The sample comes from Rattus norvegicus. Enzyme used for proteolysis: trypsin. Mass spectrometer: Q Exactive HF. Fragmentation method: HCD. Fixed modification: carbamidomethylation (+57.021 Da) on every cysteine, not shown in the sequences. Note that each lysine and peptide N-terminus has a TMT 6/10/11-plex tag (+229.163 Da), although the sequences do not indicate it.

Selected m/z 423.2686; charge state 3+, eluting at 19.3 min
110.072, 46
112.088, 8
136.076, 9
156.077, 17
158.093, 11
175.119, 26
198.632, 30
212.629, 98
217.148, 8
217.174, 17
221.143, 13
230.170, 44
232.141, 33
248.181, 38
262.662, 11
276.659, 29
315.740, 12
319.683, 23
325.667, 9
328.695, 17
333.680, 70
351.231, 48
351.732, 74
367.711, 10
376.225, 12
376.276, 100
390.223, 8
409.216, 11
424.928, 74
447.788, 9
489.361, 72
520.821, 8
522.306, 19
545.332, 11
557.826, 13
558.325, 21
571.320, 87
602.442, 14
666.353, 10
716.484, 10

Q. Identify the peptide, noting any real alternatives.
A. QGHNLLK (confidence 95%)

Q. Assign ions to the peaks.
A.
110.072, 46 imm. H
112.088, 8 n/a
136.076, 9 n/a
156.077, 17 n/a
158.093, 11 n/a
175.119, 26 n/a
198.632, 30 n/a
212.629, 98 n/a
217.148, 8 n/a
217.174, 17 n/a
221.143, 13 n/a
230.170, 44 intact tag
232.141, 33 n/a
248.181, 38 n/a
262.662, 11 n/a
276.659, 29 b3^2+
315.740, 12 n/a
319.683, 23 n/a
325.667, 9 n/a
328.695, 17 n/a
333.680, 70 b4^2+
351.231, 48 n/a
351.732, 74 n/a
367.711, 10 n/a
376.225, 12 n/a
376.276, 100 y1
390.223, 8 b5^2+
409.216, 11 n/a
424.928, 74 n/a
447.788, 9 n/a
489.361, 72 y2
520.821, 8 n/a
522.306, 19 n/a
545.332, 11 n/a
557.826, 13 n/a
558.325, 21 n/a
571.320, 87 n/a
602.442, 14 y3
666.353, 10 b4
716.484, 10 y4

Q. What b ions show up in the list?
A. b3, b4 and b5.